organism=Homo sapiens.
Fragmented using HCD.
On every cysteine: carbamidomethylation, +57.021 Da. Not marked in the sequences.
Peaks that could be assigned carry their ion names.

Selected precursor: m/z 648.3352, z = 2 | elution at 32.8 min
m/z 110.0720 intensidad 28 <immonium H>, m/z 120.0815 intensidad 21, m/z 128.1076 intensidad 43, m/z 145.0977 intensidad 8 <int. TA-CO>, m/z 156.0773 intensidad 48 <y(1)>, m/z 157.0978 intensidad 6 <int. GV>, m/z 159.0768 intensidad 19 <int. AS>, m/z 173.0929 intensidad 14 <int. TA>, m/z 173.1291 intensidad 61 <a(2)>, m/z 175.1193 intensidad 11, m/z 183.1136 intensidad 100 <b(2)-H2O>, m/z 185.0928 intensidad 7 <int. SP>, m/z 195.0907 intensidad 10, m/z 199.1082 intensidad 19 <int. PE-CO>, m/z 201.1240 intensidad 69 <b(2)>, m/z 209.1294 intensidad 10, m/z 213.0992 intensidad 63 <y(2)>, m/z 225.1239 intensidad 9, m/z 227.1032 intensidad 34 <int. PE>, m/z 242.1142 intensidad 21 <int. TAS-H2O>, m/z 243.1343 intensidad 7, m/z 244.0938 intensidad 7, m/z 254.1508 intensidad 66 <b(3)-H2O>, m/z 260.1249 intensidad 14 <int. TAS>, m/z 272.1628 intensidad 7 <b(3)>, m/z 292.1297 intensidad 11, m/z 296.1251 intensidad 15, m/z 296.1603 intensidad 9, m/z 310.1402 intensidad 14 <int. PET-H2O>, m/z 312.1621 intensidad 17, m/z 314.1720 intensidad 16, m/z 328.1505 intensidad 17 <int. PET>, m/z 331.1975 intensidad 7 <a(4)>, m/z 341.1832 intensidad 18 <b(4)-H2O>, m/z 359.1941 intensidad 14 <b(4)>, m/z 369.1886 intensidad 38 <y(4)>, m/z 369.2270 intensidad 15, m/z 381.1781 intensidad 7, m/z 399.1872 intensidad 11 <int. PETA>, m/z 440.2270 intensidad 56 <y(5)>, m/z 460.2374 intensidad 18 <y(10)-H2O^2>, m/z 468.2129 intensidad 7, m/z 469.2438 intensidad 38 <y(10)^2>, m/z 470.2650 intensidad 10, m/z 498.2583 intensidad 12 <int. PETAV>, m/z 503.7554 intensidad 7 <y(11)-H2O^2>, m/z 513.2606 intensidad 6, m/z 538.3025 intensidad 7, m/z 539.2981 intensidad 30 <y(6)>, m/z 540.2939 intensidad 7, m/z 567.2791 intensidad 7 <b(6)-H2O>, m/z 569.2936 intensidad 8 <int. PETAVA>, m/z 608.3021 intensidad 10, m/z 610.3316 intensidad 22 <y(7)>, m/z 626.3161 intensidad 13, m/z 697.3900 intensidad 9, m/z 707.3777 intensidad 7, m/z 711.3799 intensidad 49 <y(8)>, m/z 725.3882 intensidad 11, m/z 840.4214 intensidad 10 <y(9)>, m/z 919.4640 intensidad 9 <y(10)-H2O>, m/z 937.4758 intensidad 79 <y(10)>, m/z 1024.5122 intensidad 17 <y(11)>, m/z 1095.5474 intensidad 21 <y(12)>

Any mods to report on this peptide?
Modifications to report: none.

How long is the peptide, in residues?
The peptide has 14 residues.

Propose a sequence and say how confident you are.
VTASPETAVAGVGH, firm

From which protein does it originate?
Ubiquitin carboxyl-terminal hydrolase MINDY-2 (MINDY2, Q8NBR6), residues 108 to 121.

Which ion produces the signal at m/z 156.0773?
m/z 156.0773 is due to y(1), that is, the last residue (H), charge 1+.

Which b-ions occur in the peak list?
b2, b3 and b4.

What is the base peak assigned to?
Peak m/z 183.1136 -> b(2)-H2O: the first 2 residues (VT), charge 1+ after loss of water.